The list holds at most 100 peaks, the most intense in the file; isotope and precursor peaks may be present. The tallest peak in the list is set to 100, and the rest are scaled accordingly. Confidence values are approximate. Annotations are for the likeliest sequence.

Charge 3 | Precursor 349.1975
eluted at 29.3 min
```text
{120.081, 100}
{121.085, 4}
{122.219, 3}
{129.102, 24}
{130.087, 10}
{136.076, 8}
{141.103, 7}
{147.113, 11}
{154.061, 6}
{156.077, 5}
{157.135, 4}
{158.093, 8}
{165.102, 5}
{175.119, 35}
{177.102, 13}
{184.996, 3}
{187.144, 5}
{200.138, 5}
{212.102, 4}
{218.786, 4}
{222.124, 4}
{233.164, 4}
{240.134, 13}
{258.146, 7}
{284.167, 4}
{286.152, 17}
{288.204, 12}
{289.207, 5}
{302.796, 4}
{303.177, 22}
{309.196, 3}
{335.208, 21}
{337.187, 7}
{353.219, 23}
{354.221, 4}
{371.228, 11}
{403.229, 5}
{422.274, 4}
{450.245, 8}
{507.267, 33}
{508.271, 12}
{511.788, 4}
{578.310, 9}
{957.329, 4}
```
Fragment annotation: 175.119 = y(1) +R; 303.177 = y(2) +Q; 450.245 = y(3) +F; 507.267 = y(4) +G; 578.310 = y(5) +A; 258.146 = b(2) +EK; 371.228 = b(3) +L; 158.093 = y(1)-NH3; 286.152 = y(2)-NH3; 240.134 = b(2)-H2O; 353.219 = b(3)-H2O; 120.081 = imm. F; 121.085 = imm. F M+1; 354.221 = b(3)-H2O M+1; 508.271 = y(4) M+1
Rank 1: EKLPAGFQR
Assignment confidence: confident
Elemental formula: C47H76N14O13 | Intensity explained: 61% | Cleavages seen: 7 of 8 | From protein: Acetyl-coenzyme A carboxylase carboxyl transferase subunit beta (accD, B4EZF5) | Residues: 241-249 | Observed mass: 1044.571 Da

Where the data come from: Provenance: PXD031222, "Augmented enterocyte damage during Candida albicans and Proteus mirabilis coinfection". The study's record names Candida albicans and Proteus mirabilis HI4320. The sample: strain: HI4320; medium: KBM cell culture medium; treatment: none (unconditioned medium); time: 5 h. Digestion: trypsin. Spectra from Q Exactive HF.